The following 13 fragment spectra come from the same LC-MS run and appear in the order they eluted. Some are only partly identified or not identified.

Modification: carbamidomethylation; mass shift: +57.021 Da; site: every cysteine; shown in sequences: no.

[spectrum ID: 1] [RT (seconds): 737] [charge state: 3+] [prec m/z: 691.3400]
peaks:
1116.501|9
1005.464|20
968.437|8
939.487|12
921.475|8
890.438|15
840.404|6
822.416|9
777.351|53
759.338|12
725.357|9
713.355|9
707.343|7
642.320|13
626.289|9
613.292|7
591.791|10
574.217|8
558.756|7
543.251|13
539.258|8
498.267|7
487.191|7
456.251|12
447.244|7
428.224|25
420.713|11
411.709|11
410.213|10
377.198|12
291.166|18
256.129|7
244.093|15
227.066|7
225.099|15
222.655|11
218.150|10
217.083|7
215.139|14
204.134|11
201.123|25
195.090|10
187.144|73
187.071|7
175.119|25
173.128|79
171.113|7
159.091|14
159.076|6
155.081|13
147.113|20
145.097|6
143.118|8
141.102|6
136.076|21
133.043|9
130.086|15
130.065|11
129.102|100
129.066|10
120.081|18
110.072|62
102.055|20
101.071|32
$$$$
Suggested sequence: TLKGHTDSVQDISFDHSGK
Reliability: 0.99
Alternatives: none found
Interpreted peaks:
- 147.113: y1
- 204.134: y2
- 291.166: y3
- 428.224: y4
- 543.251: y5
- 777.351: y7
- 890.438: y8
- 1005.464: y9
- 215.139: b2
- 377.198: b7++
- 420.713: b8++
- 939.487: b9
- 591.791: b11++
- 129.102: y1-H2O
- 130.086: y1-NH3
- 410.213: y4-H2O
- 759.338: y7-H2O
- 1116.501: y10-NH3
- 558.756: y10-NH3++
- 822.416: b8-H2O
- 411.709: b8-H2O++
- 921.475: b9-H2O
- 187.144: a2
- 173.128: IS-CO internal
- 195.090: GH internal
- 201.123: IS internal
- 217.083: TD internal
- 225.099: HS internal
- 244.093: QD internal
- 487.191: SFDH internal
- 101.071: imm(Q)
- 110.072: imm(H)
- 120.081: imm(F)

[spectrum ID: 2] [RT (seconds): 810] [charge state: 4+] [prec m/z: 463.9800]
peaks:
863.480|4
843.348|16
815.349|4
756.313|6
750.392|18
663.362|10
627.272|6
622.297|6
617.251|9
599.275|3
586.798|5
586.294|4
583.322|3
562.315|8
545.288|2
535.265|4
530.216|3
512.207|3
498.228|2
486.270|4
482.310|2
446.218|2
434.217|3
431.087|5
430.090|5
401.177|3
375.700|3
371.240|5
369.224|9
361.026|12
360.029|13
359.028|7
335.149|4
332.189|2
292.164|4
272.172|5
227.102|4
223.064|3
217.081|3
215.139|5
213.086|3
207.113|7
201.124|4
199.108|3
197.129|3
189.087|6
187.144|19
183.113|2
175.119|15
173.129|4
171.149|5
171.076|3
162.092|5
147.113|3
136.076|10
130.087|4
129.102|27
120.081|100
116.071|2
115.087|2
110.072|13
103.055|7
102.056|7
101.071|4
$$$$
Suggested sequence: FSEERDPELSTVCRK
Reliability: 0.90
Alternatives: none found
Interpreted peaks:
- 147.113: y1
- 562.315: y4
- 663.362: y5
- 332.189: y5++
- 750.392: y6
- 375.700: y6++
- 863.480: y7
- 545.288: y9++
- 129.102: y1-H2O
- 130.087: y1-NH3
- 446.218: y3-NH3
- 207.113: a2
- 401.177: ERD internal
- 498.228: ERDP internal
- 102.056: imm(E)
- 120.081: imm(F)

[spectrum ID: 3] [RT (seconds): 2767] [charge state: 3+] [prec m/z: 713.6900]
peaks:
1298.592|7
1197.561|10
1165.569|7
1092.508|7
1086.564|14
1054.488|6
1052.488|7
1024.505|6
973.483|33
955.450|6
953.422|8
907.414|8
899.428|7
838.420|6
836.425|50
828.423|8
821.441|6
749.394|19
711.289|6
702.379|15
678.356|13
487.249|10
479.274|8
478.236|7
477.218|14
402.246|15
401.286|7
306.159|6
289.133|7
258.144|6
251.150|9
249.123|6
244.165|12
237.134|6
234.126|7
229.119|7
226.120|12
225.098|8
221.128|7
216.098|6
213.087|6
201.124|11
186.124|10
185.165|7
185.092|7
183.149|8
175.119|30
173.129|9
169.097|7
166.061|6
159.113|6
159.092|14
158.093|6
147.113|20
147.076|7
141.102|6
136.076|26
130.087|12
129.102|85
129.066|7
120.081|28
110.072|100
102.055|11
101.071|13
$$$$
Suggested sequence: KNVHMNDNVLHSAFEVGAR selected as M+1
Reliability: 0.90
Alternatives: none found
Interpreted peaks:
- 175.119: y1
- 402.246: y4
- 678.356: y6
- 749.394: y7
- 836.425: y8
- 973.483: y9
- 487.249: y9++
- 1086.564: y10
- 479.274: b4
- 953.422: b8
- 477.218: b8++
- 1052.488: b9
- 1165.569: b10
- 158.093: y1-NH3
- 478.236: y9-H2O++
- 226.120: b2-NH3
- 1024.505: a9
- 101.071: GA-CO internal
- 129.066: GA internal
- 201.124: EV-CO internal
- 225.098: HS internal
- 229.119: EV internal
- 237.134: VH internal
- 251.150: LH internal
- 102.055: imm(E)
- 110.072: imm(H)
- 120.081: imm(F)

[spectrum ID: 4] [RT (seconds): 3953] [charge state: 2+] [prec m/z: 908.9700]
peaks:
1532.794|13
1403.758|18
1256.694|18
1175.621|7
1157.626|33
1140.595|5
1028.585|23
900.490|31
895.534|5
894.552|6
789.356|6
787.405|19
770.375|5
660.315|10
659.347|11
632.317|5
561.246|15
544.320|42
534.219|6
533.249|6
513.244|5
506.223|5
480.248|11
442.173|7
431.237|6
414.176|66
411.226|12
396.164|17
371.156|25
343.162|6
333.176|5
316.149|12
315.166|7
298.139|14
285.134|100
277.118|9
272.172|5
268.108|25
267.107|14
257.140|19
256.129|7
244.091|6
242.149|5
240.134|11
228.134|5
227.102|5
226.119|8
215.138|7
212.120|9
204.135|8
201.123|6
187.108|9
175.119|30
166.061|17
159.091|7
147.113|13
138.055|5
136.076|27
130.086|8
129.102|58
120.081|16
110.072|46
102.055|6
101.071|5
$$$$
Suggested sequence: FHEFVEKLQDIQQR
Reliability: 0.99
Alternatives: none found
Interpreted peaks:
- 175.119: y1
- 431.237: y3
- 544.320: y4
- 659.347: y5
- 787.405: y6
- 900.490: y7
- 1028.585: y8
- 1157.626: y9
- 1256.694: y10
- 1403.758: y11
- 1532.794: y12
- 285.134: b2
- 414.176: b3
- 561.246: b4
- 660.315: b5
- 789.356: b6
- 770.375: y6-NH3
- 396.164: b3-H2O
- 257.140: a2
- 533.249: a4
- 632.317: a5
- 242.149: LQ internal
- 244.091: QD internal
- 267.107: HE internal
- 277.118: EF internal
- 513.244: HEFV internal
- 101.071: imm(Q)
- 102.055: imm(E)
- 110.072: imm(H)
- 120.081: imm(F)

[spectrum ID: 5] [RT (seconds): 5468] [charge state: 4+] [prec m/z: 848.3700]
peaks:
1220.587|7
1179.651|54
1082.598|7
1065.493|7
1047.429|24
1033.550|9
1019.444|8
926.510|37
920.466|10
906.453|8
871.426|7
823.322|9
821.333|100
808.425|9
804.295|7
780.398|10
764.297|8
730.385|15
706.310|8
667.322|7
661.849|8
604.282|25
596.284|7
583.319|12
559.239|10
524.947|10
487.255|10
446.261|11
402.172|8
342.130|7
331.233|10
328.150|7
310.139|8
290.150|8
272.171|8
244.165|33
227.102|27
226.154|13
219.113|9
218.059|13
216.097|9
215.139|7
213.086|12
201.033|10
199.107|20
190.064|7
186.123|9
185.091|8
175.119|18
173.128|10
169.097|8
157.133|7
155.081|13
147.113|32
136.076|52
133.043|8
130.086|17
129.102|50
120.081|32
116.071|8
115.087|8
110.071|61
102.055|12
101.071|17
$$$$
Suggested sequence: GCGQRFDPETNSDDACTYHPGVPVFHDALK
Reliability: 0.90
Alternatives: none found
Interpreted peaks:
- 147.113: y1
- 331.233: y3
- 446.261: y4
- 583.319: y5
- 730.385: y6
- 926.510: y8
- 1082.598: y10
- 1179.651: y11
- 906.453: y16++
- 218.059: b2
- 559.239: b5
- 706.310: b6
- 821.333: b7
- 1047.429: b9
- 129.102: y1-H2O
- 130.086: y1-NH3
- 190.064: a2
- 155.081: PG internal
- 185.091: DP-CO internal
- 199.107: PE-CO internal
- 213.086: DP internal
- 216.097: TN internal
- 227.102: PE internal
- 310.139: PET-H2O internal
- 328.150: PET internal
- 342.130: DPE internal
- 596.284: PVFHD internal
- 667.322: PVFHDA internal
- 101.071: imm(Q)
- 102.055: imm(E)
- 110.071: imm(H)
- 120.081: imm(F)
- 133.043: imm(C(cam))
- 136.076: imm(Y)

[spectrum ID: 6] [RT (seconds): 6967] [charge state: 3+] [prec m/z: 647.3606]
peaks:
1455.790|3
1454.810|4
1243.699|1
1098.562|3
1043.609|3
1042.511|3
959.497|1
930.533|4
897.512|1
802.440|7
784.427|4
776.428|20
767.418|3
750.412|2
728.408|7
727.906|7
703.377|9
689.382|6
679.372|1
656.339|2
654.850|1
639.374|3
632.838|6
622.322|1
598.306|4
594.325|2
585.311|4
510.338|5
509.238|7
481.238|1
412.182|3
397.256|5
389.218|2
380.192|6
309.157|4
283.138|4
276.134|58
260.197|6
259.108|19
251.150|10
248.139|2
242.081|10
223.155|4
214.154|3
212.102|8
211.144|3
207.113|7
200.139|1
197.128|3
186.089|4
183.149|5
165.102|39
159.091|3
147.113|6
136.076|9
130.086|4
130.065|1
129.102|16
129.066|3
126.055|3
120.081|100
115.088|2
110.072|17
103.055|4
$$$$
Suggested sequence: FQIPPNAELKYELHLK
Reliability: 0.99
Alternatives: none found
Interpreted peaks:
- 147.113: y1
- 260.197: y2
- 397.256: y3
- 510.338: y4
- 639.374: y5
- 802.440: y6
- 930.533: y7
- 1043.609: y8
- 1243.699: y10
- 679.372: y11++
- 1454.810: y12
- 727.906: y12++
- 776.428: y13++
- 276.134: b2
- 389.218: b3
- 129.102: y1-H2O
- 130.086: y1-NH3
- 784.427: y6-H2O
- 767.418: y13-H2O++
- 259.108: b2-NH3
- 248.139: a2
- 183.149: IP-CO internal
- 211.144: IP internal
- 212.102: PN internal
- 223.155: LH-CO internal
- 251.150: LH internal
- 283.138: PNA internal
- 309.157: PPN internal
- 380.192: ELH internal
- 412.182: PNAE internal
- 509.238: PPNAE internal
- 622.322: PPNAEL internal
- 110.072: imm(H)
- 120.081: imm(F)
- 136.076: imm(Y)
- 728.408: y12++ isotope

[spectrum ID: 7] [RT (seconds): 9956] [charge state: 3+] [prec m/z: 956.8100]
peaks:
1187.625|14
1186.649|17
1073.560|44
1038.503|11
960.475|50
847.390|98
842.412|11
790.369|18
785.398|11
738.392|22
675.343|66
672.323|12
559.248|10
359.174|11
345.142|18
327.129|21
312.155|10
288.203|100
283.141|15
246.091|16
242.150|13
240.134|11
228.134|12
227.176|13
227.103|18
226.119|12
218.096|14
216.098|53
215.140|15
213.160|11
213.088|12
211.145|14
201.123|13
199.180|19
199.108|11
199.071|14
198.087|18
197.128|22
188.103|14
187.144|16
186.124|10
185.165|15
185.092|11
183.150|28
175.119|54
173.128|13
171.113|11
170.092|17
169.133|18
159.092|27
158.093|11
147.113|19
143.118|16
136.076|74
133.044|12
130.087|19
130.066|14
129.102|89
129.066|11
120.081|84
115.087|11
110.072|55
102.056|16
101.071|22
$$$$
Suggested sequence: NTEYFNQLKDNSNIILLGDSQGDLR selected as M+1
Reliability: 0.60
Alternatives: NTEYFNQLKDNSN[+0.9840]IILLGDSQGDLR 0.10; NTEYFNQLKDN[+0.9840]SNIILLGDSQGDLR 0.10; NTEYFN[+0.9840]QLKDNSNIILLGDSQGDLR 0.05
Interpreted peaks under the best match:
- 175.119: y1
- 288.203: y2
- 675.343: y6
- 790.369: y7
- 847.390: y8
- 960.475: y9
- 1073.560: y10
- 1186.649: y11
- 216.098: b2
- 345.142: b3
- 158.093: y1-NH3
- 198.087: b2-H2O
- 199.071: b2-NH3
- 327.129: b3-H2O
- 188.103: a2
- 143.118: LG-CO internal
- 171.113: LG internal
- 199.180: II-CO internal
- 227.176: II internal
- 228.134: NI internal
- 242.150: QL internal
- 101.071: imm(Q)
- 102.056: imm(E)
- 120.081: imm(F)
- 136.076: imm(Y)

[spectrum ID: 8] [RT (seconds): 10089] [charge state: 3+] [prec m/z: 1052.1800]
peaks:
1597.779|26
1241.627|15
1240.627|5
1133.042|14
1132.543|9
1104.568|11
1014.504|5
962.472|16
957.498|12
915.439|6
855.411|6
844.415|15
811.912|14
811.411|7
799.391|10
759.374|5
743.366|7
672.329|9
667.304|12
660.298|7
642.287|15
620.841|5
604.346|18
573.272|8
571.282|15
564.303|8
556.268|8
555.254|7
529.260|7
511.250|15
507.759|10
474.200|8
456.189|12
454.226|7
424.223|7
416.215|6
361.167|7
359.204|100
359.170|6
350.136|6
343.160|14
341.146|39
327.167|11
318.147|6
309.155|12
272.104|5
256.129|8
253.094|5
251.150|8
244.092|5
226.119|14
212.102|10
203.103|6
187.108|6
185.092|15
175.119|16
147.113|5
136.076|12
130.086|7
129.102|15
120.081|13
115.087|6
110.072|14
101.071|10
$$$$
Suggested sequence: TTASMVSVLPQDPTQPCVHFLTATPDPSR selected as M+1
Reliability: 0.55
Alternatives: TTASMVSVLPQ[+0.9840]DPTQPCVHFLTATPDPSR 0.35
Interpreted peaks under the best match:
- 175.119: y1
- 359.204: y3
- 571.282: y5
- 672.329: y6
- 743.366: y7
- 844.415: y8
- 957.498: y9
- 1104.568: y10
- 1241.627: y11
- 1597.779: y14
- 799.391: y14++
- 962.472: y17++
- 1132.543: y20++
- 203.103: b2
- 361.167: b4
- 185.092: b2-H2O
- 256.129: b3-H2O
- 343.160: b4-H2O
- 474.200: b5-H2O
- 573.272: b6-H2O
- 660.298: b7-H2O
- 759.374: b8-H2O
- 187.108: VS internal
- 226.119: PQ internal
- 244.092: QD internal
- 309.155: PTQ-H2O internal
- 318.147: SMV internal
- 327.167: PTQ internal
- 341.146: PQD internal
- 454.226: LPQD internal
- 667.304: PQDPTQ internal
- 101.071: imm(Q)
- 110.072: imm(H)
- 120.081: imm(F)
- 1133.042: y20++ isotope

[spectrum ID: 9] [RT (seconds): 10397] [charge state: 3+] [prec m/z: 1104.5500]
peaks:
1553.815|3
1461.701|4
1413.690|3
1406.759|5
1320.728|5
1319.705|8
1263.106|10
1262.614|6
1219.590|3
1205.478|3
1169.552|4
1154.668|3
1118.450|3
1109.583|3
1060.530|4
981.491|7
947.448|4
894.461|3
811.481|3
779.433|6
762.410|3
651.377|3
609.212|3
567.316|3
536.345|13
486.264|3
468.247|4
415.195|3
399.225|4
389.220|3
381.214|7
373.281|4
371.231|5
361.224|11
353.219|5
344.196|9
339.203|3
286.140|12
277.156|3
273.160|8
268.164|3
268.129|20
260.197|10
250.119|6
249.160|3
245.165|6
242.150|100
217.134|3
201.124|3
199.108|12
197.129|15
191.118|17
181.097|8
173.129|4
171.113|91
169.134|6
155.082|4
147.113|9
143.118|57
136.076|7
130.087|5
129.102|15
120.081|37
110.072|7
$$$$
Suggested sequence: GIAFPTSISVNNCVCHFSPLKSDQDYILK selected as M+1
Reliability: 0.90
Alternatives: none found
Interpreted peaks:
- 147.113: y1
- 260.197: y2
- 373.281: y3
- 536.345: y4
- 651.377: y5
- 779.433: y6
- 894.461: y7
- 981.491: y8
- 1109.583: y9
- 1319.705: y11
- 1406.759: y12
- 1553.815: y13
- 1169.552: y19++
- 1262.614: y21++
- 1461.701: y25++
- 171.113: b2
- 242.150: b3
- 389.220: b4
- 486.264: b5
- 129.102: y1-H2O
- 130.087: y1-NH3
- 762.410: y6-NH3
- 381.214: y6-H2O++
- 143.118: a2
- 361.224: a4
- 173.129: SI-CO internal
- 181.097: PT-H2O internal
- 199.108: PT internal
- 201.124: SI internal
- 249.160: YI-CO internal
- 268.129: PTS-H2O internal
- 277.156: YI internal
- 286.140: PTS internal
- 399.225: PTSI internal
- 415.195: SVNN internal
- 110.072: imm(H)
- 120.081: imm(F)
- 136.076: imm(Y)
- 1263.106: y21++ isotope

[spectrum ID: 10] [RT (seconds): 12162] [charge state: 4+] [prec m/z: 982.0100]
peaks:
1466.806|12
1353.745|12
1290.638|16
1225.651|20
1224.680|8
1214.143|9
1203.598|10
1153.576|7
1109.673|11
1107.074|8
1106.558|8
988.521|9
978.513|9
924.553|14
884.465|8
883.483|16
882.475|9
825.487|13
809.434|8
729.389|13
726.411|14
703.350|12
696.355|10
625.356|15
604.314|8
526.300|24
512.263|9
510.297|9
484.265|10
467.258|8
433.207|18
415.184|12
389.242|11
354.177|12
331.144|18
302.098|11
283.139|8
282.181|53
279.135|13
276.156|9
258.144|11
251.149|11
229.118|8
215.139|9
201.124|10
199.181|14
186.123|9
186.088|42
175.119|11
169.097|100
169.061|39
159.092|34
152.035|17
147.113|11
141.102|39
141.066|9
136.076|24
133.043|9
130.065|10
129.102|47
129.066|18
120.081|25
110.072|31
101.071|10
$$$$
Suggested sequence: GQPAIIDGELYN[+0.9840]EVKVEESSWLIEDGKVVTVHLEK
Reliability: 0.65
Alternatives: GQPAIIDGELYNEVKVEESSWLIEDGKVVTVHLEK selected as M+1 0.30
Interpreted peaks under the best match:
- 147.113: y1
- 276.156: y2
- 389.242: y3
- 526.300: y4
- 625.356: y5
- 726.411: y6
- 825.487: y7
- 924.553: y8
- 1109.673: y10
- 1224.680: y11
- 1353.745: y12
- 1466.806: y13
- 883.483: y15++
- 1153.576: y30+++
- 186.088: b2
- 283.139: b3
- 354.177: b4
- 467.258: b5
- 129.102: y1-H2O
- 258.144: y2-H2O
- 169.061: b2-NH3
- 282.181: PAI internal
- 302.098: DGE internal
- 415.184: IDGE internal
- 101.071: imm(Q)
- 110.072: imm(H)
- 136.076: imm(Y)
- 159.092: imm(W)

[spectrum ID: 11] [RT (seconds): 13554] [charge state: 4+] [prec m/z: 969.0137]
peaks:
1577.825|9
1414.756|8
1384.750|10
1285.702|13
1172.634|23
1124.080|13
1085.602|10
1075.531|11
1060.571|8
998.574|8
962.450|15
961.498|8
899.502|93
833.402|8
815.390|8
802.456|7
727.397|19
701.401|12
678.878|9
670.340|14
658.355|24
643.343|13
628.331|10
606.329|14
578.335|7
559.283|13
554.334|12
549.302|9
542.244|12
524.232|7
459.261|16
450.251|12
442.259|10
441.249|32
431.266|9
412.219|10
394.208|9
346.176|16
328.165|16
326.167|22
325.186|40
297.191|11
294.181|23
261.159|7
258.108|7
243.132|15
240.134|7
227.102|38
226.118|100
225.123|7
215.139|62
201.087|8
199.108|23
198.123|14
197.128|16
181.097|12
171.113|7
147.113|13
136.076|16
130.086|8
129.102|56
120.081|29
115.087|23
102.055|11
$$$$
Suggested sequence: ELPQVSFVKLEAEGVPEVSEKYEISSVPTFLFFK
Reliability: 0.90
Alternatives: none found
Interpreted peaks:
- 147.113: y1
- 294.181: y2
- 441.249: y3
- 554.334: y4
- 701.401: y5
- 802.456: y6
- 899.502: y7
- 450.251: y7++
- 998.574: y8
- 1085.602: y9
- 1172.634: y10
- 1414.756: y12
- 1577.825: y13
- 961.498: y16++
- 1124.080: y19++
- 243.132: b2
- 129.102: y1-H2O
- 130.086: y1-NH3
- 225.123: b2-H2O
- 549.302: b5-H2O
- 102.055: a1
- 215.139: a2
- 171.113: PT-CO internal
- 181.097: PT-H2O internal
- 197.128: VP internal
- 198.123: PQ-CO internal
- 199.108: PT internal
- 201.087: EA internal
- 226.118: PQ internal
- 227.102: PE internal
- 258.108: AEG internal
- 261.159: FL internal
- 325.186: PQV internal
- 328.165: PTF-H2O internal
- 346.176: PTF internal
- 412.219: PQVS internal
- 459.261: PTFL internal
- 542.244: PEVSE internal
- 559.283: PQVSF internal
- 606.329: PTFLF internal
- 658.355: PQVSFV internal
- 670.340: PEVSEK internal
- 120.081: imm(F)
- 136.076: imm(Y)

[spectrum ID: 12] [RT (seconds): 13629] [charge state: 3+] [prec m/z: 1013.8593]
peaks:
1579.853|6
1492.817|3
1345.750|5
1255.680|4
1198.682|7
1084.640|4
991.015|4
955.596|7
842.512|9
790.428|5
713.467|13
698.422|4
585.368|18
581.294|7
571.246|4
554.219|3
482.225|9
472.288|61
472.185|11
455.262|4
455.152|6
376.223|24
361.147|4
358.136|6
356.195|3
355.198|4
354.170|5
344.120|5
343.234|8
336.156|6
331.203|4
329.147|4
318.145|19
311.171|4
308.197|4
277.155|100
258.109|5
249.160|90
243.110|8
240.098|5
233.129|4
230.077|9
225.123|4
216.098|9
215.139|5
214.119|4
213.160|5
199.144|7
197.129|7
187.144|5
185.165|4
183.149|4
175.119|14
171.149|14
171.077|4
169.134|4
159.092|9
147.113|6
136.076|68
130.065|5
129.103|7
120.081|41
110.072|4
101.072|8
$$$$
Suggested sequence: YLVVNDNQISQWSFFNELEKLPSLR
Reliability: 0.99
Alternatives: none found
Interpreted peaks:
- 175.119: y1
- 472.288: y4
- 585.368: y5
- 713.467: y6
- 842.512: y7
- 955.596: y8
- 1084.640: y9
- 1198.682: y10
- 1345.750: y11
- 1492.817: y12
- 1579.853: y13
- 790.428: y13++
- 991.015: y16++
- 277.155: b2
- 376.223: b3
- 455.262: y4-NH3
- 249.160: a2
- 171.149: VV-CO internal
- 185.165: LV-CO internal
- 199.144: VV internal
- 213.160: LV internal
- 214.119: VN internal
- 216.098: SQ internal
- 230.077: ND internal
- 243.110: NQ internal
- 329.147: VND internal
- 344.120: NDN internal
- 356.195: NQI internal
- 358.136: DNQ internal
- 101.072: imm(Q)
- 120.081: imm(F)
- 136.076: imm(Y)
- 159.092: imm(W)

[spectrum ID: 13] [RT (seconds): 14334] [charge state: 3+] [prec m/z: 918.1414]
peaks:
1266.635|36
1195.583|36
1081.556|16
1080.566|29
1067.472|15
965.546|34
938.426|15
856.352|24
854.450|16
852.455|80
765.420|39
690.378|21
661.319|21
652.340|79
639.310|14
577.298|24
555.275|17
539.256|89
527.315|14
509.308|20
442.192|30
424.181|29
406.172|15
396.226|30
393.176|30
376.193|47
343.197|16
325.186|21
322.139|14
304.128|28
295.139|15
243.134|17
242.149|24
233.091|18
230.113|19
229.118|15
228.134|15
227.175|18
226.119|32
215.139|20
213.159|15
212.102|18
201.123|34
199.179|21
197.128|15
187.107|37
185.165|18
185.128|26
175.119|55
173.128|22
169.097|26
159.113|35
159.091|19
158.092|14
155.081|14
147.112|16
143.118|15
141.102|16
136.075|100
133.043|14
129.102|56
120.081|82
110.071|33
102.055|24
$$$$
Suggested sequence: YSAAIALLEPAGSEIADDLSILYSNR
Reliability: 0.99
Alternatives: none found
Interpreted peaks:
- 175.119: y1
- 376.193: y3
- 539.256: y4
- 652.340: y5
- 765.420: y6
- 852.455: y7
- 965.546: y8
- 1080.566: y9
- 1195.583: y10
- 1266.635: y11
- 322.139: b3
- 393.176: b4
- 577.298: b6
- 690.378: b7
- 158.092: y1-NH3
- 233.091: b2-H2O
- 304.128: b3-H2O
- 141.102: PA-CO internal
- 169.097: PA internal
- 173.128: LS-CO internal
- 185.128: AI internal
- 199.179: LL-CO internal
- 201.123: LS internal
- 212.102: SAA-H2O internal
- 215.139: LE-CO internal
- 226.119: PAG internal
- 227.175: LL internal
- 229.118: DL internal
- 230.113: SAA internal
- 243.134: LE internal
- 343.197: SAAI internal
- 442.192: PAGSE internal
- 555.275: PAGSEI internal
- 102.055: imm(E)
- 136.075: imm(Y)

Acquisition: Derived from Homo sapiens. Breast tumor biopsy proteomes were interpreted against reference proteome profiles of primary mammary fibroblasts (quiescent, TGFβ- or IL-1β-treated) and of a breast carcinoma cell line. This dataset holds the reference profile of untreated ZR-75-1 breast cancer cells, cytoplasmic fraction, analysed by label-free shotgun proteomics. The sample: strain: ZR-75-1; material: cultured breast cancer cells; health: breast carcinoma cell line; method: label-free LC-MS/MS, Q Exactive. Digested with trypsin. MS2 fragmentation method: HCD.